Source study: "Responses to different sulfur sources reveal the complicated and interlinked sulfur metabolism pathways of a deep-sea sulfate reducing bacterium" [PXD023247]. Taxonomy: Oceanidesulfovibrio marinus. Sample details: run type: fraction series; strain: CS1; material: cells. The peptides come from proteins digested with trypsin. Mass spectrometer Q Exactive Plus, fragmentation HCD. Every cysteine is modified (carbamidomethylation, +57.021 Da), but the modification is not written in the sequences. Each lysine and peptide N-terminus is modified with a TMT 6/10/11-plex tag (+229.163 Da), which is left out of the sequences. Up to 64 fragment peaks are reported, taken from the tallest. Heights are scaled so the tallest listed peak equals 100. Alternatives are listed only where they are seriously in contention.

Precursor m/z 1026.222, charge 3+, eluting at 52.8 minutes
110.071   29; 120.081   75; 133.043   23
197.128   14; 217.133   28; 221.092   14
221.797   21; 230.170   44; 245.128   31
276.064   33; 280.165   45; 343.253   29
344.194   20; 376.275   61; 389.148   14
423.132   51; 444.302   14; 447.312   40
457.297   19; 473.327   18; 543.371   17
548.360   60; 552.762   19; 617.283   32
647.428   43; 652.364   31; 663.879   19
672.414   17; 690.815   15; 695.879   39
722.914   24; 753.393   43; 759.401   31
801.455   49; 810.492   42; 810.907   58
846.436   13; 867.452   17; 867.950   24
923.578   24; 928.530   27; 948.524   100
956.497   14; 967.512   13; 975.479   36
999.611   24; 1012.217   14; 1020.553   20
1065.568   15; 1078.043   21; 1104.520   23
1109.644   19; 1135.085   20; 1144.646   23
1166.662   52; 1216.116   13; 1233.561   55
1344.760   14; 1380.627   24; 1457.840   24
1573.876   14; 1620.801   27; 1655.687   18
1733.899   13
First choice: LTVEEFPVTVINDSHGGELYVTAK
Probability: 99%
Protein: Fe-S-containing hydro-lyase (DQK91_19505, A0A6P1ZCN0); Position in protein: 155-178; Residues whose order the peaks leave open: P7-V8, T9-V10, G17-E18
Fragment ions:
mz,ion
110.071,immonium H
120.081,immonium F
197.128,int PV
217.133,int FP-CO
230.170,tag ion
245.128,int FP
343.253,b_1
344.194,int FPV
376.275,y_1
444.302,b_2
447.312,y_2
543.371,b_3
548.360,y_3
647.428,y_4
652.364,y_10++
672.414,b_4
695.879,y_11++
753.393,y_12++
801.455,b_5
810.492,y_5
923.578,y_6
948.524,b_6
1020.553,precursor-NH3+++
1109.644,y_8
1144.646,b_8
1166.662,y_9
1344.760,b_10
1457.840,b_11